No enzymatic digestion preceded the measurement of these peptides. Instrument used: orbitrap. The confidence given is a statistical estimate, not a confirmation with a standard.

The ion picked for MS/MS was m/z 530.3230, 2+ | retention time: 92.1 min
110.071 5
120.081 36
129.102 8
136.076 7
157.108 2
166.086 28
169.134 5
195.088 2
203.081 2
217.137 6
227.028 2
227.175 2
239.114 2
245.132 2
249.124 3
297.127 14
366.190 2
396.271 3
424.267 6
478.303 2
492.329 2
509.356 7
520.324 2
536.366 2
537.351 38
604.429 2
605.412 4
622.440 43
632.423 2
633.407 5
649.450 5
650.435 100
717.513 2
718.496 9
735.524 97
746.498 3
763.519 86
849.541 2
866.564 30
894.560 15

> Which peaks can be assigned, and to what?
immonium F 120.081
y1 166.086
int LM-CO 217.137
int LL 227.175
int LM 245.132
y2 297.127
a4 396.271
b4 424.267
a5 509.356
b5-NH3 520.324
b5 537.351
a6 622.440
b6-H2O 632.423
b6-NH3 633.407
b6 650.435
a7 735.524
b7-NH3 746.498
b7 763.519
a8 866.564
b8 894.560

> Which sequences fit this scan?
RPAVLLLMF 0.99

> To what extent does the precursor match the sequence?
The expected m/z is 530.3228, making the error +0.4 ppm.

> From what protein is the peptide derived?
BOS complex subunit TMEM147 (TMEM147, Q9BVK8), residues 166 to 174.

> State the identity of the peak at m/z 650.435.
Identity of m/z 650.435: b6 - the first 6 residues (RPAVLL), charge 1+.